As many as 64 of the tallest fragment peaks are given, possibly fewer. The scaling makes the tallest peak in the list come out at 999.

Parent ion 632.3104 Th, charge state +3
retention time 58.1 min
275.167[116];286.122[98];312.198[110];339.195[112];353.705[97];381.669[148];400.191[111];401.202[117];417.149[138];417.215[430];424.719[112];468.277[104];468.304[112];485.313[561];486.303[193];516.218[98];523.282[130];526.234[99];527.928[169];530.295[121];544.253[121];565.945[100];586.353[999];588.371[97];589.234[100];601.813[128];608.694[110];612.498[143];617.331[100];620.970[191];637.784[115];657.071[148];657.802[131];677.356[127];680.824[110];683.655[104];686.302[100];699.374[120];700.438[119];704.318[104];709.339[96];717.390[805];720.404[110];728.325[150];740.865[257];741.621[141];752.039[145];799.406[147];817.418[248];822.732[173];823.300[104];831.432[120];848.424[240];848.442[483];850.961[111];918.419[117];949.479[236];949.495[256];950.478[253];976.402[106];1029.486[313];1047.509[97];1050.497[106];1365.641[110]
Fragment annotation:
  586.35 y5
  717.39 y6
  485.31 y4
  848.44 y7
  417.22 b4
  1029.49 b10-H2O
  950.48 y8 isotope
  817.42 b8
  949.48 y8
  799.41 b8-H2O
  530.30 b5
  699.37 y6-H2O
  401.20 internal ISEA
  275.17 y2
  424.72 y7^2+
  1365.64 y12
  468.28 y4-NH3
  617.33 b6
  1047.51 b10
Leading candidate: IATMISEAETMMTPLQK
Estimated confidence: secure
Chemical formula: C80H139N19O27S3 | Matched intensity: 48% | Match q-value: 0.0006 | Source protein: Potassium-transporting ATPase ATP-binding subunit (NEF87_001576, A0ABY6HPD0) | Protein positions: 242-258 | Precursor neutral mass: 1893.909 Da

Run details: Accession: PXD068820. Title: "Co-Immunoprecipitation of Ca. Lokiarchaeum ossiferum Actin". The sample analysed here came from Candidatus Lokiarchaeum ossiferum. Digestion enzyme: trypsin. The instrument used was timsTOF HT.